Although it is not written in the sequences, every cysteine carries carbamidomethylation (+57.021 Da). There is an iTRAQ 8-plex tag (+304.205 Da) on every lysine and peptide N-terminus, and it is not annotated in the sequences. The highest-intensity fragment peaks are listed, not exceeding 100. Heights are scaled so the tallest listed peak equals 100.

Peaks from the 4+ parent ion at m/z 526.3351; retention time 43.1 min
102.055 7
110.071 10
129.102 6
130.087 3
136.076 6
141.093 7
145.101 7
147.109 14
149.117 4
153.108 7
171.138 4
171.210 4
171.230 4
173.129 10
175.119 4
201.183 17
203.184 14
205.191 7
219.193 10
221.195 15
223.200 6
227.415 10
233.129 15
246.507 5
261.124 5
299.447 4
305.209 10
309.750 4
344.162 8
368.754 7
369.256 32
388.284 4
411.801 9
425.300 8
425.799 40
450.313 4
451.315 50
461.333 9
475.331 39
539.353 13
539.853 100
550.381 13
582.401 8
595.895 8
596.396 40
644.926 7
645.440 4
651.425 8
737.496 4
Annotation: y1+ = 451.315, y2+ = 550.381, y3+ = 651.425, b1++ = 369.256, b2++ = 425.799, b3++ = 475.331, b4++ = 539.853, b5++ = 596.396, b6++ = 644.926, internal PY-CO = 233.129, internal PY = 261.124, Imm-E = 102.055, Imm-Y = 136.076, tag ion = 305.209
Top candidate: KLVELPYTVK
Probability correct: 99%
Modified residues: only the fixed ones
Elemental formula: C78[13C]21H168N21[15N]3O24
Theoretical neutral mass: 2101.3279 Da
Precursor error: -7.9 ppm
Intensity explained: 59%
Bond coverage: 9 of 9
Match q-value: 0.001
Species: Capra hircus
Order taken from the database: none

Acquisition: The biological material was derived from Capra hircus. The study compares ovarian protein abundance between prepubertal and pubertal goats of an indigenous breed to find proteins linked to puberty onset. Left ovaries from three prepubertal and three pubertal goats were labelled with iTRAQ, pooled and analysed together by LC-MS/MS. Digested with trypsin. Measurements were performed with Q Exactive HF as the instrument.